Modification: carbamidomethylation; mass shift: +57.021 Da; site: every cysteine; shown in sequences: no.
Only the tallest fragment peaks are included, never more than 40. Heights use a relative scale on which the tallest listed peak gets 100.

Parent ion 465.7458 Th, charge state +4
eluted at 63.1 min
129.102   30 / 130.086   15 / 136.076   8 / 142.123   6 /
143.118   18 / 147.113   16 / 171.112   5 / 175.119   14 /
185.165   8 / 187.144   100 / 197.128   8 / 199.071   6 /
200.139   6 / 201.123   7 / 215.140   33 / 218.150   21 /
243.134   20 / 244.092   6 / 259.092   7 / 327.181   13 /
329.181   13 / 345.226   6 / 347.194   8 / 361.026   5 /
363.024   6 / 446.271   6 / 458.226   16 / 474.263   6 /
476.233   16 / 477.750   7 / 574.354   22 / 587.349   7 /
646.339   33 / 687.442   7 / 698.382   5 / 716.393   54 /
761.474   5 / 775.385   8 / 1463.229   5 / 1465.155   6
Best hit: KKVDDDLGTIEGLEEAK - fairly high, 90%
Modified residues: none
Formula: C79H134N20O31
Calculated monoisotopic mass: 1858.9524 Da
Mass error: +0.9 ppm
Explained intensity: 33%
Source protein: Myosin-10 (Myh10, Q9JLT0)
Protein's organism: Rattus norvegicus
Residues the ladder does not order: V3-I10, G12-L13
Assigned peaks:
- b2++, 129.102
- y1-NH3, 130.086
- y1, 147.113
- y2-H2O, 200.139
- y2-NH3, 201.123
- y2, 218.150
- y3-H2O, 329.181
- y3, 347.194
- y4-H2O, 458.226
- y4, 476.233
- b9-H2O++, 477.750
- y6, 646.339
- y7, 775.385

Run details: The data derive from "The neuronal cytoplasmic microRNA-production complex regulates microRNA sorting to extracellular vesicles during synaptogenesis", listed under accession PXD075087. Organism of origin: Rattus norvegicus. Sample details: material: primary embryonic neurons; time: 7 days in vitro; treatment: TRBP antibody immunoprecipitation. Protein cleavage by trypsin. The peptides were measured on Q Exactive Plus.